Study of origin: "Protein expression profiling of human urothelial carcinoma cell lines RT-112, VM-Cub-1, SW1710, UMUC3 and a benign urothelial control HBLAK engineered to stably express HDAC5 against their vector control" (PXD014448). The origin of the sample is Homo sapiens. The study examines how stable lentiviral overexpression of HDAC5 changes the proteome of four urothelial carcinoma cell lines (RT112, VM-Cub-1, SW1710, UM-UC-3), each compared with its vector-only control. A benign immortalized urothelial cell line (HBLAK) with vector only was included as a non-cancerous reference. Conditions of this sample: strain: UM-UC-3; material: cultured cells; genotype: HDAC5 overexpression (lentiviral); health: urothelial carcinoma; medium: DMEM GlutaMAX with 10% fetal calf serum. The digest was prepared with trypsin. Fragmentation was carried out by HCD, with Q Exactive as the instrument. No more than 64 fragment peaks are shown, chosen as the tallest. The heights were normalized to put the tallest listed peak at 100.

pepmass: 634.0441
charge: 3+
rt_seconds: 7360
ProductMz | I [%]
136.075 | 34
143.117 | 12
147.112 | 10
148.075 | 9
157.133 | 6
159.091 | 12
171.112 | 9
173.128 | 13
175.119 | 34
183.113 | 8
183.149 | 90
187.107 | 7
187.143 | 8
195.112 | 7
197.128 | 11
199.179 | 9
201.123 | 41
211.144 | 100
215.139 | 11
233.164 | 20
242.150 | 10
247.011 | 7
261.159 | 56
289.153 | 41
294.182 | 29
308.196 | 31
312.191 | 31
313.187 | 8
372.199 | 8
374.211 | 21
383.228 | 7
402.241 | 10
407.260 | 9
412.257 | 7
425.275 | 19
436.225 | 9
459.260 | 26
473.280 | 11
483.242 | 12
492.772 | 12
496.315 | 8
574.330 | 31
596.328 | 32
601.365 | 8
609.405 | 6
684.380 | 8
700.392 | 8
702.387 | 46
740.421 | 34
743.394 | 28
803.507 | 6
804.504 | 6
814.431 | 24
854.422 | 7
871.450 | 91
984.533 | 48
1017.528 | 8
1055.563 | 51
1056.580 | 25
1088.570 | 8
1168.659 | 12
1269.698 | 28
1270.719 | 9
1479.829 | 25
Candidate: LPPLPLTLALGAFLNH(+57.02)R (confidence 0.75)
Ions assigned: {"internal-LG-28": 143.117, "internal-LG": 171.112, "y1": 175.119, "a2": 183.149, "internal-LT-28": 187.143, "internal-PP": 195.112, "internal-LT-18": 197.128, "b2": 211.144, "internal-LT": 215.139, "internal-FL-28": 233.164, "internal-ALG": 242.150, "internal-FL": 261.159, "internal-PLT-18": 294.182, "b3": 308.196, "internal-PLT": 312.191, "internal-ALGA": 313.187, "y5^2": 372.199, "internal-LPLT": 425.275, "y7^2": 436.225, "y3": 483.242, "y8^2": 492.772, "internal-PLTLA": 496.315, "y4": 596.328, "y13^2": 740.421, "y5": 743.394, "y6": 814.431, "y7-17": 854.422, "y7": 871.450, "y8": 984.533, "y9": 1055.563, "y10": 1168.659, "y11": 1269.698, "y13": 1479.829}